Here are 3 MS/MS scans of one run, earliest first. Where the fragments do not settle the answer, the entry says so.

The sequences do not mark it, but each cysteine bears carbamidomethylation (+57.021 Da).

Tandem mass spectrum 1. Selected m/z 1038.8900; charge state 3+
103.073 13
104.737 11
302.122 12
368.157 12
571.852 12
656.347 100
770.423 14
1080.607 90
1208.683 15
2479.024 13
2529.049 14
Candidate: QKQQQPLALTQQEQQQQPLTLPQQQR isolated at M+1 0.50
Annotated peaks:
mz,ion
656.347,y5
1080.607,y9
1208.683,y10

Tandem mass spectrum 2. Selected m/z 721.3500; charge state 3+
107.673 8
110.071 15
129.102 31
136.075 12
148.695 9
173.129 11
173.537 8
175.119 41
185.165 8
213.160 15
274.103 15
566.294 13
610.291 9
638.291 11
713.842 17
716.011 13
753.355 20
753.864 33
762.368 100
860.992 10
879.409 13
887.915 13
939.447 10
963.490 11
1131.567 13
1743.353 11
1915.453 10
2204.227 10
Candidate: DASLNHPPYMPYLESRDR isolated at M+1 0.90
Modifications: none; Monoisotopic mass: 2160.0058 Da; Backbone bonds with an ion: 5 of 17
Annotated peaks:
mz,ion
175.119,y1
713.842,y11 2+
762.368,y12 2+
887.915,y14 2+
274.103,b3
638.291,b6
879.409,y14-NH3 2+
610.291,a6
110.071,Imm-H
136.075,Imm-Y

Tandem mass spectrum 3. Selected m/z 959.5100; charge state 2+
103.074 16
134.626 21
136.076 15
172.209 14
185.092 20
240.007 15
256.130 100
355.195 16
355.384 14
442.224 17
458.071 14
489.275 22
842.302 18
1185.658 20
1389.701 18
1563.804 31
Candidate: [Acetyl]-AAAVSSGFDGAIQLVSLGGR 0.40
Annotated peaks:
mz,ion
489.275,y5
1185.658,y12
1563.804,y16
185.092,b2
256.130,b3
355.195,b4
442.224,b5

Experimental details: Taxonomy: Homo sapiens. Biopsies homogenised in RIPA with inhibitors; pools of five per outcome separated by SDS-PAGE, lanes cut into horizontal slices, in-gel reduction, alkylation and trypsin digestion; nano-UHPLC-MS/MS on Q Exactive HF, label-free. Digested with trypsin. Instrument | Q Exactive HF.